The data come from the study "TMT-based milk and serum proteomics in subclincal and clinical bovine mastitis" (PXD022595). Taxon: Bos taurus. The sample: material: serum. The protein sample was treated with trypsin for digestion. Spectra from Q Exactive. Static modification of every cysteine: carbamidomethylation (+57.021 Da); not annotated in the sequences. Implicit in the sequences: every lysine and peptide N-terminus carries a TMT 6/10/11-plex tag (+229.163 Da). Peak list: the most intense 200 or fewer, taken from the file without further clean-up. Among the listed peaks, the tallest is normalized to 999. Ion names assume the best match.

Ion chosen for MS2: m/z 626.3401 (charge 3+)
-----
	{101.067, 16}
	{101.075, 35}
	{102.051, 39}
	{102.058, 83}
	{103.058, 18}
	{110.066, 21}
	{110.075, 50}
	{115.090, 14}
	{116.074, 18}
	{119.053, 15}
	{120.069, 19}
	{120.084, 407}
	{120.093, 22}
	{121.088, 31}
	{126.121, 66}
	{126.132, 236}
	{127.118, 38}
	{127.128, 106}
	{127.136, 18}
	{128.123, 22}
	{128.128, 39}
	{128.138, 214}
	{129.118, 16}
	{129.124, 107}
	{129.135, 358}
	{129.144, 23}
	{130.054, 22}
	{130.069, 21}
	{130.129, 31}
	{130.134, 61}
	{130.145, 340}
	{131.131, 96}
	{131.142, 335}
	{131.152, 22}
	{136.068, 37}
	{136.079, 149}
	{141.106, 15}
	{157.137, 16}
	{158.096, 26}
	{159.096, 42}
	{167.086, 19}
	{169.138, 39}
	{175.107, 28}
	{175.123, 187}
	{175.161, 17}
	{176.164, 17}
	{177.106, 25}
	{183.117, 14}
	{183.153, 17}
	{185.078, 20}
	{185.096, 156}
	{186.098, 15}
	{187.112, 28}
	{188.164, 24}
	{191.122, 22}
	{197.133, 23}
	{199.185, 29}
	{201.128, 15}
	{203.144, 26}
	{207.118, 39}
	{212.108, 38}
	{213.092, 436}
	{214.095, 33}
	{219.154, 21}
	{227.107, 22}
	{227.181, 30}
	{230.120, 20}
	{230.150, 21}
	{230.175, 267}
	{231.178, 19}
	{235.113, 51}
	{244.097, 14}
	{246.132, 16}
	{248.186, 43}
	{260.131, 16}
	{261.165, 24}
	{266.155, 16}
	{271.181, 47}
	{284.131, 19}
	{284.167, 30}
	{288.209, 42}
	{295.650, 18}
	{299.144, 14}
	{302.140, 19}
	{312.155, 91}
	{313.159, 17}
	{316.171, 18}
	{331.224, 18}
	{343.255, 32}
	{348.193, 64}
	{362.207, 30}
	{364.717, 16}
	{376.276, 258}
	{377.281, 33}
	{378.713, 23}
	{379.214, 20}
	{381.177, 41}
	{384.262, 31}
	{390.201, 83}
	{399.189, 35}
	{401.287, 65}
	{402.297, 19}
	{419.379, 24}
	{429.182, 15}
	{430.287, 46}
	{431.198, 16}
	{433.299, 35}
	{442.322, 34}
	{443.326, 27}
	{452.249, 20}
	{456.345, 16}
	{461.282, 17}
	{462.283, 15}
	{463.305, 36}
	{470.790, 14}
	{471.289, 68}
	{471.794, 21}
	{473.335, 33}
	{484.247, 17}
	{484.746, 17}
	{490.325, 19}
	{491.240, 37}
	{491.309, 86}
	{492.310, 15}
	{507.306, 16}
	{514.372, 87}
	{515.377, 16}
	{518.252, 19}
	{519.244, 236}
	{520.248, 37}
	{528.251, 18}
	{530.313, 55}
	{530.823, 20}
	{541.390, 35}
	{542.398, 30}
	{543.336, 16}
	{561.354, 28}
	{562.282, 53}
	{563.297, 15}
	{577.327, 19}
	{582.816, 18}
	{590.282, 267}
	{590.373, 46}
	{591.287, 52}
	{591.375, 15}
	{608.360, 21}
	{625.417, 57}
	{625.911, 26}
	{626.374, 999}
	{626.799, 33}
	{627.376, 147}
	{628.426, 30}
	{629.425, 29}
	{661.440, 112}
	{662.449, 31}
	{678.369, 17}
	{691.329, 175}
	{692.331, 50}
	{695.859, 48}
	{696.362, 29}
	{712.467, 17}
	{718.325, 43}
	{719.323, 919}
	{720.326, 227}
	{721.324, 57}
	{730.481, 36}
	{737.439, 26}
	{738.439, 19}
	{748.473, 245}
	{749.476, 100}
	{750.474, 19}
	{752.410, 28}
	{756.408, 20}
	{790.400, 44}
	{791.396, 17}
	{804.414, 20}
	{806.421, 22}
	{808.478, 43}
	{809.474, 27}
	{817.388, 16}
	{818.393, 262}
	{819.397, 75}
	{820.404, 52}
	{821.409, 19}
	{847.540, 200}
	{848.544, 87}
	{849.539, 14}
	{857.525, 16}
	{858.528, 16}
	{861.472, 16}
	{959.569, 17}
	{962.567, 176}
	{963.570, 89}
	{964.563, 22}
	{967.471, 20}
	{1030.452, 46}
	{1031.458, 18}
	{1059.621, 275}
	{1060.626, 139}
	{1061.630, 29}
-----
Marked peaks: 401.287 y3 +LLR, 514.372 y4 +L, 661.440 y5 +F, 331.224 y5++, 748.473 y6 +S, 847.540 y7 +V, 962.567 y8 +D, 1059.621 y9 +P, 530.313 y9++, 390.201 b1 +C, 519.244 b2 +E, 590.282 b3 +A, 719.323 b4 +E, 818.393 b5 +V, 384.262 y3-NH3, 362.207 a1, 562.282 a3, 691.329 a4, 790.400 a5, 312.155 int VPD, 348.193 int SFL, 399.189 int PDVS, 126.121 reporter, 126.132 reporter, 127.128 reporter, 127.136 reporter, 128.123 reporter, 128.128 reporter, 128.138 reporter, 129.124 reporter, 129.135 reporter, 129.144 reporter, 130.129 reporter, 130.134 reporter, 130.145 reporter, 131.131 reporter, 131.142 reporter, 131.152 reporter, 313.159 int VPD isotope, 515.377 y4 isotope, 520.248 b2 isotope, 591.287 b3 isotope, 662.449 y5 isotope, 692.331 a4 isotope, 720.326 b4 isotope, 721.324 b4 2nd isotope, 749.476 y6 isotope, 750.474 y6 2nd isotope, 791.396 a5 isotope, 819.397 b5 isotope, 820.404 b5 2nd isotope, 821.409 b5 3rd isotope, 848.544 y7 isotope, 963.570 y8 isotope, 1060.626 y9 isotope, 1061.630 y9 2nd isotope
Putative IDs:
1. CEAEVPDVSFLLLR (0.99)
Formula: C81[13C]4H138N19[15N]O25S
Error: +0.9 ppm
Intensity explained: 51%
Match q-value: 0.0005
Precursor neutral mass: 1875.998 Da
Order taken from the database: L12-R14